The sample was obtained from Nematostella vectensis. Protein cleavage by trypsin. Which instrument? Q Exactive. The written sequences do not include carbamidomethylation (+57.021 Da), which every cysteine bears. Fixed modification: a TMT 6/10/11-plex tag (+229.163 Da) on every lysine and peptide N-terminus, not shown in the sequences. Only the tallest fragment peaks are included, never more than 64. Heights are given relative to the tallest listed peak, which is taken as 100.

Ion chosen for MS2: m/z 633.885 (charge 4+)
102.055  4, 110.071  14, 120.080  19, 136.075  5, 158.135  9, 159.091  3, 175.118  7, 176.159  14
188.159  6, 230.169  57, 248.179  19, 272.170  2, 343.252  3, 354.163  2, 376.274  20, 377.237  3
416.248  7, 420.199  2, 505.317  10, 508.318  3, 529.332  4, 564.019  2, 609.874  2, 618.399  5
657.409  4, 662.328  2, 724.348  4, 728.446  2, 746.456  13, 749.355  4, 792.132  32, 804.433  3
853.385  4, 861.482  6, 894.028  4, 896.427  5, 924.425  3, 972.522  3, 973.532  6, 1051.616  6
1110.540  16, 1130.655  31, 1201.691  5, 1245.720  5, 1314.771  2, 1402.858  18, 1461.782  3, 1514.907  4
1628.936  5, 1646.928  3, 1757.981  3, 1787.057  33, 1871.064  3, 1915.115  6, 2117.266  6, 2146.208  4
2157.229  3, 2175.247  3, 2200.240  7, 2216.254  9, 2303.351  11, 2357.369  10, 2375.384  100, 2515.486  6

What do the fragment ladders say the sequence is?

Precursor m/z = 633.885, charge = 4+, neutral mass = 2531.511 Da.

y series, read from the C-terminus, beginning at water plus a proton (19.018):
y1 376.274: +357.256 = K(+229.16)
y2 505.317: +129.043 = E
y3 618.399: +113.082 = L/I
y4 746.456: +128.057 = Q
y5 861.482: +115.026 = D
y(n) 1402.858: +541.376 = a gap of unknown composition
y(n) 1646.928: +244.070 = maybe D + E, or M(+15.99) + P; order not shown
y(n) 2117.266: +470.338 = maybe K(+229.16) + L/I; order not shown
Difference between MH+ and the last y ion: 415.25 = W with the terminal +229.16

b series, reading in from the N-terminus, initial value a proton (1.007):
b1 416.248: +415.241 = W with the terminal +229.16
b2 529.332: +113.084 = L/I
b(n) 1130.655: +601.323 = a gap of unknown composition
b(n) 1201.691: +71.036 = A
b(n) 1314.771: +113.080 = L/I
b(n) 1787.057: +472.286 = maybe D + K(+229.16); order not shown
b(n) 1915.115: +128.058 = Q
b(n) 2157.229: +242.114 = maybe E + L/I, or N + Q; order not shown
Last b ion to MH+ minus water: 357.28 = K(+229.16)

Between the cleavages of b 529.332 and y 1646.928, by the precursor mass: 357.27 = K(+229.16)
Between the cleavages of b 1314.771 and y 861.482, by the precursor mass: 357.27 = K(+229.16)

Putting the steps together: WLK(244.070 Da)ALKDQLEK. This is not a full sequence. Mass does not tell L from I, so L stands for either.

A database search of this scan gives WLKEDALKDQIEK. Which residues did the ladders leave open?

Gap 244.070 -> ED (244.070)
Calculated mass 2531.513 Da; observed 2531.511 Da.

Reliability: 99%
Fragment matches:
E immonium 102.055
W immonium 159.091
intact tag 230.169
y1 376.274
b1 416.248
y2 505.317
b4(2+) 508.318
b2 529.332
y6(2+) 609.874
y3 618.399
y7-18(2+) 657.409
y4-18 728.446
y4 746.456
y5 861.482
b9(2+) 894.028
b5 1130.655
b6 1201.691
b7 1314.771
y8 1402.858
y10 1646.928
b9 1787.057
b10 1915.115
y12 2117.266
b12 2157.229